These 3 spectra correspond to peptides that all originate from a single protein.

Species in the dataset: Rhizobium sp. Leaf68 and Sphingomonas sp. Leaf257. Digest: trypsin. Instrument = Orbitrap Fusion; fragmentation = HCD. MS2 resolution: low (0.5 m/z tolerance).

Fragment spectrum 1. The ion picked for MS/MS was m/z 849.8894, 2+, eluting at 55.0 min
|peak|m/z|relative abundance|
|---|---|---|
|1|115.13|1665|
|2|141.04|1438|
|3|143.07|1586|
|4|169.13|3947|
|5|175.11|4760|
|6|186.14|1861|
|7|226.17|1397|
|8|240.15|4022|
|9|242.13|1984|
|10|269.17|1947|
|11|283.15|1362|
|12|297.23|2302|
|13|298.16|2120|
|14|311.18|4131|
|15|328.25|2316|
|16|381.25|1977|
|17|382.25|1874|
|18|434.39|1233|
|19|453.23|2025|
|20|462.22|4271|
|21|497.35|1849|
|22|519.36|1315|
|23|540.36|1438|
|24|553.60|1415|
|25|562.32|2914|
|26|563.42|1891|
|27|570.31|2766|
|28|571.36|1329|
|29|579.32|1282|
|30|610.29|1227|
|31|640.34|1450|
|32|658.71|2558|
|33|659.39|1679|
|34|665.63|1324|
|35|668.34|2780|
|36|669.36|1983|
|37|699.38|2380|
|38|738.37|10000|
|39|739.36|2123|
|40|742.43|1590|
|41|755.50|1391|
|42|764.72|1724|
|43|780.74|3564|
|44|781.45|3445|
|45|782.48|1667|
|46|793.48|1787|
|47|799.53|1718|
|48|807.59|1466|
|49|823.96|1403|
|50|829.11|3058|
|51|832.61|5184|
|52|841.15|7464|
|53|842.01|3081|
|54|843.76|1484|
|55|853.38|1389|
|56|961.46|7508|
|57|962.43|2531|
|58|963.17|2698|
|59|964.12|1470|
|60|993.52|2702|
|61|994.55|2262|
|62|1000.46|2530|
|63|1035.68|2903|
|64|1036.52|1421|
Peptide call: GNRIEEFDFESAER [0.99]
Peak labels: 175.11 (y1+), 311.18 (b3-NH3+), 328.25 (b3+), 462.22 (y4+), 570.31 (b5+), 571.36 (b5+ M+1), 699.38 (b6+), 738.37 (y6+), 739.36 (y6+ M+1), 841.15 (precursor-H2O++), 853.38 (y7+), 961.46 (b8+), 962.43 (b8+ M+1), 1000.46 (y8+)

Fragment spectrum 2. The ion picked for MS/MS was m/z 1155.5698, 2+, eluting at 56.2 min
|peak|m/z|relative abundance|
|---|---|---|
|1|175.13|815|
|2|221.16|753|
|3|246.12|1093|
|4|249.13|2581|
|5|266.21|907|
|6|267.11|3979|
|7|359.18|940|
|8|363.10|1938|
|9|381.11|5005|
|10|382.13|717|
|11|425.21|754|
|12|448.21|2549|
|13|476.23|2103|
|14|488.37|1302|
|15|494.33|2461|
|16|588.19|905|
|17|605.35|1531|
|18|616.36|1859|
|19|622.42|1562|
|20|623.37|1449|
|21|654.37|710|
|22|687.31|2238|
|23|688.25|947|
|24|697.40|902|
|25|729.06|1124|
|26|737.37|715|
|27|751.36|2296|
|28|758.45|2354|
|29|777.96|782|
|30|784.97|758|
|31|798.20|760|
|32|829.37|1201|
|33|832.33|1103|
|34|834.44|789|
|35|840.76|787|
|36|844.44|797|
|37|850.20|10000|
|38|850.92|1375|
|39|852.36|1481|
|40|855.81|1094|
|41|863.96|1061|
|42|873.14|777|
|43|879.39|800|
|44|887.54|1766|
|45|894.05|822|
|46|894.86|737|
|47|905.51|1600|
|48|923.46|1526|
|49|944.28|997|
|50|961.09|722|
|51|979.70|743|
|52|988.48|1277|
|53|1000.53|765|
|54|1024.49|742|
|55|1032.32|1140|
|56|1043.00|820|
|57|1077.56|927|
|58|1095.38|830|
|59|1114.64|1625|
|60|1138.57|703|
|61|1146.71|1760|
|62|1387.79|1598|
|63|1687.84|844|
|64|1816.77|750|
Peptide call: EHNIEQTATATNLEAAQEIAR [0.99]
Peak labels: 175.13 (y1+), 246.12 (y2+), 249.13 (b2-H2O+), 267.11 (b2+), 359.18 (y3+), 363.10 (b3-H2O+), 381.11 (b3+), 382.13 (b3+ M+1), 476.23 (b4-H2O+), 488.37 (y4+), 494.33 (b4+), 605.35 (b5-H2O+), 616.36 (y5+), 687.31 (y6+), 688.25 (y6+ M+1), 751.36 (b6+), 758.45 (y7+), 834.44 (b7-H2O+), 844.44 (y16++), 852.36 (b7+), 887.54 (y8+), 905.51 (b8-H2O+), 923.46 (b8+), 1000.53 (y9+), 1024.49 (b9+), 1077.56 (b10-H2O+), 1114.64 (y10+), 1146.71 (precursor-H2O++), 1387.79 (y13+), 1687.84 (y16+)

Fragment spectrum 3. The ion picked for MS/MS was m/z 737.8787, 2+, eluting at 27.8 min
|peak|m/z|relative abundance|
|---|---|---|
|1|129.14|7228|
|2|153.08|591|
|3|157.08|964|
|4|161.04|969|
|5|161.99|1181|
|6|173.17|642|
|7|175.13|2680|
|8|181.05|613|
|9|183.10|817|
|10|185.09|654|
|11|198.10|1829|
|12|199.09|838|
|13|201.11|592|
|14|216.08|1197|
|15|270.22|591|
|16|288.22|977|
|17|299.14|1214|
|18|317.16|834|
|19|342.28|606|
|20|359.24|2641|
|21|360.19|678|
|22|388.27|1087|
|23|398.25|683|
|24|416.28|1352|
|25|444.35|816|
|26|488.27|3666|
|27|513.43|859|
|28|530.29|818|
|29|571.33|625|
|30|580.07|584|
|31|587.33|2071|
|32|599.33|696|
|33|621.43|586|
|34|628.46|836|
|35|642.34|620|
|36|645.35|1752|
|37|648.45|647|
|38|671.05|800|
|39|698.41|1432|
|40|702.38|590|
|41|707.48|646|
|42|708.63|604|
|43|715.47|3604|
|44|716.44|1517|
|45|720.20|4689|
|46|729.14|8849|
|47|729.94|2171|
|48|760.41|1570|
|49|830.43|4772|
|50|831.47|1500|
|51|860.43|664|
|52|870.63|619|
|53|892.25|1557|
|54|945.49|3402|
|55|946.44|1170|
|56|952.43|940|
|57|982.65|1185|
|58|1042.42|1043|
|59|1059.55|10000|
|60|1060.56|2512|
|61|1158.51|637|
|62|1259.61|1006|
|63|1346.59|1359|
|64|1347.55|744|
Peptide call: KSTVNDDQVEALR [0.99]
Peak labels: 157.08 (y1-H2O+), 175.13 (y1+), 198.10 (b2-H2O+), 216.08 (b2+), 270.22 (y2-H2O+), 288.22 (y2+), 299.14 (b3-H2O+), 317.16 (b3+), 342.28 (y3-NH3+), 359.24 (y3+), 360.19 (y3+ M+1), 388.27 (a4+), 398.25 (b4-H2O+), 416.28 (b4+), 488.27 (y4+), 530.29 (b5+), 580.07 (y10++), 587.33 (y5+), 621.43 (y11-H2O++), 645.35 (b6+), 698.41 (y6-NH3+), 715.47 (y6+), 716.44 (y6+ M+1), 729.14 (precursor-H2O++), 760.41 (b7+), 830.43 (y7+), 831.47 (y7+ M+1), 860.43 (a8+), 945.49 (y8+), 946.44 (y8+ M+1), 1042.42 (y9-NH3+), 1059.55 (y9+), 1060.56 (y9+ M+1), 1158.51 (y10+), 1259.61 (y11+), 1346.59 (y12+), 1347.55 (y12+ M+1)

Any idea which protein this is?
Ribonuclease E (rne, A0ABU5LQ99, Sphingomonas sanguinis).

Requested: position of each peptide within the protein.
GNRIEEFDFESAER (22-35), KSTVNDDQVEALR (141-153), EHNIEQTATATNLEAAQEIAR (387-407).

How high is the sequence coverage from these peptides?
Out of 888 residues, 48; that is 5%.